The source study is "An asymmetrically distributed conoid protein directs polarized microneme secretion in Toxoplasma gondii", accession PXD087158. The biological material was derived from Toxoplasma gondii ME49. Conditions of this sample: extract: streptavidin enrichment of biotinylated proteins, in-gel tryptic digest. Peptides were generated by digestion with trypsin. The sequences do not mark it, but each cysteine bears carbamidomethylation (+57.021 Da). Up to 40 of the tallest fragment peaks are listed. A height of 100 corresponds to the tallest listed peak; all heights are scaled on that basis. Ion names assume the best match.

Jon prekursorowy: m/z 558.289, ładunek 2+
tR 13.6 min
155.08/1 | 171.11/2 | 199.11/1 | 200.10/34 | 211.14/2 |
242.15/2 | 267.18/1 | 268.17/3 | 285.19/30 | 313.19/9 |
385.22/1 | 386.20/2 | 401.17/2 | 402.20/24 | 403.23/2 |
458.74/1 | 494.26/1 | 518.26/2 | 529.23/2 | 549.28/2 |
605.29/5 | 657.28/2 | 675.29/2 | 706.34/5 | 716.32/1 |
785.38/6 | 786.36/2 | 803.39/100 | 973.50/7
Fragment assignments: 403.23 (y3), 518.26 (y4), 605.29 (y5), 706.34 (y6), 803.39 (y7), 402.20 (y7 2+), 458.74 (y8 2+), 973.50 (y9), 200.10 (b3), 313.19 (b4), 385.22 (y3-H2O), 386.20 (y3-NH3), 785.38 (y7-H2O), 786.36 (y7-NH3), 285.19 (a4), 549.28 (prec-H2O 2+), 171.11 (int(GL)), 199.11 (int(PT)), 211.14 (int(LP)), 242.15 (int(AGL)), 268.17 (int(GLP)), 401.17 (int(PTSD)), 529.23 (int(PTSDQ)), 657.28 (int(PTSDQQ))
Call: AAGLPTSDQQK (99%)
Modified residues: none
Formula: C46H78N14O18
Matched intensity: 98%
Bonds covered: 7 of 10
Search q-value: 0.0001
Observed mass: 1114.563 Da
Order not shown by the fragments: Q9-K11